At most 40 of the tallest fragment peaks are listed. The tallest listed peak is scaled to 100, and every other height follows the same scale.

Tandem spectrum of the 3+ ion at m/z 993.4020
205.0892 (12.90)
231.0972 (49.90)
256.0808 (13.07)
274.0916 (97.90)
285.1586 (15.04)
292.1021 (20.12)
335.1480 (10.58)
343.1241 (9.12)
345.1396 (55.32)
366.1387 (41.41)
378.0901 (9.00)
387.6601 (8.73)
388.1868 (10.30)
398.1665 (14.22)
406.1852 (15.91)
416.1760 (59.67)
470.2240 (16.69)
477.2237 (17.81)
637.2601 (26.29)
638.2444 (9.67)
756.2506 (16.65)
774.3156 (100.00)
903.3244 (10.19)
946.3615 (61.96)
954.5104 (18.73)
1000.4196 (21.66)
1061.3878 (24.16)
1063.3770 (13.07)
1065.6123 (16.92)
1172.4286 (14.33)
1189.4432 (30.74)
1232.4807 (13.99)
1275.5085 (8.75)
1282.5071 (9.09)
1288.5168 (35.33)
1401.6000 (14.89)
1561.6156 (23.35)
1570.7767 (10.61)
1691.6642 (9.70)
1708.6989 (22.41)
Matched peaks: 335.1480 y2, 406.1852 y3, 477.2237 y4, 637.2601 y5, 774.3156 y6, 387.6601 y6 2+, 946.3615 y8, 1061.3878 y9, 1189.4432 y10, 1288.5168 y11, 1401.6000 y12, 1561.6156 y13, 1708.6989 y14, 1000.4196 y17 2+, 1232.4807 y21 2+, 231.0972 b2, 345.1396 b3, 416.1760 b4, 1172.4286 y10-NH3, 1691.6642 y14-NH3, 398.1665 b4-H2O, 378.0901 internal C(cam)GC(cam)
Proposed sequence: TENAVC(cam)GC(cam)SPGHFC(cam)IVQDGDHC(cam)AAC(cam)R (confident)
Modifications: carbamidomethylation on C6, carbamidomethylation on C8, carbamidomethylation on C14, carbamidomethylation on C22 and carbamidomethylation on C25; Formula: C117H180N40O42S5; Calculated mass: 2977.1782 Da; Mass error: +2.0 ppm; Matched intensity: 65%; Bonds covered: 17 of 25; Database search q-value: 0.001; From protein: Tumor necrosis factor receptor superfamily member 14 (TNFRSF14, Q92956); Residues the ladder does not order: T1-E2, C6-S9, P10-H12, G19-D20, C25-R26

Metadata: organism=Homo sapiens. The study surveys proteins other than human chorionic gonadotrophin in commercial hCG pharmaceutical formulations. Several batches of urine-derived products and one recombinant product were digested and analysed by shotgun proteomics to identify contaminating urinary proteins. Formulations dissolved in 50 mM TEAB, reduced with DTT, alkylated with iodoacetamide, trypsin-digested overnight; LC-MS/MS on a Q Exactive. Enzyme used for proteolysis: trypsin. Setup: Q Exactive, HCD.